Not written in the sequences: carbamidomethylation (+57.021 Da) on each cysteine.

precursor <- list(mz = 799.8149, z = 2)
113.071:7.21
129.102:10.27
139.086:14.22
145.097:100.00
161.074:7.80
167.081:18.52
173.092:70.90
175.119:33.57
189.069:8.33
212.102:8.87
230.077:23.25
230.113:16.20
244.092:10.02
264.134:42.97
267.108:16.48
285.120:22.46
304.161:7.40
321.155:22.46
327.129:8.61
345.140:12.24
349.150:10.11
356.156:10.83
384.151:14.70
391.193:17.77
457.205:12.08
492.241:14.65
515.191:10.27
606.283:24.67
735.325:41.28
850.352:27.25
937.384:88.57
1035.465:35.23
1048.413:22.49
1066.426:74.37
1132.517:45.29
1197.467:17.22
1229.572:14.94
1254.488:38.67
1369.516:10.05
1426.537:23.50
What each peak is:
- 175.119: y1
- 304.161: y2
- 391.193: y3
- 492.241: y4
- 606.283: y5
- 735.325: y6
- 850.352: y7
- 937.384: y8
- 1066.426: y9
- 1197.467: y10
- 1254.488: y11
- 1369.516: y12
- 1426.537: y13
- 173.092: b2
- 230.113: b3
- 345.140: b4
- 1048.413: y9-H2O
- 212.102: b3-H2O
- 327.129: b4-H2O
- 384.151: b5-H2O
- 515.191: b6-H2O
- 145.097: a2
- 161.074: internal-GM-CO
- 189.069: internal-GM
- 230.077: internal-GDG
- 244.092: internal-EN
First choice: TAGDGMESDENTSER, probability 0.99
Monoisotopic mass: 1597.6162 Da; Bonds covered: 13 of 14; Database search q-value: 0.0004; Precursor neutral mass: 1597.615 Da; Residues whose order the peaks leave open: T1-A2

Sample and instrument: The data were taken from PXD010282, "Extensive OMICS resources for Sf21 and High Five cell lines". The study's record names Spodoptera frugiperda and Trichoplusia ni. Recorded for this sample: strain: Sf21; material: cells; extract: tryptic peptides, high pH reversed-phase prefractionated; method: MaxQuant Andromeda peak list, HCD FTMS. Protease used: trypsin. Where isotope peaks gave a fragment's charge, it was converted to its singly charged m/z.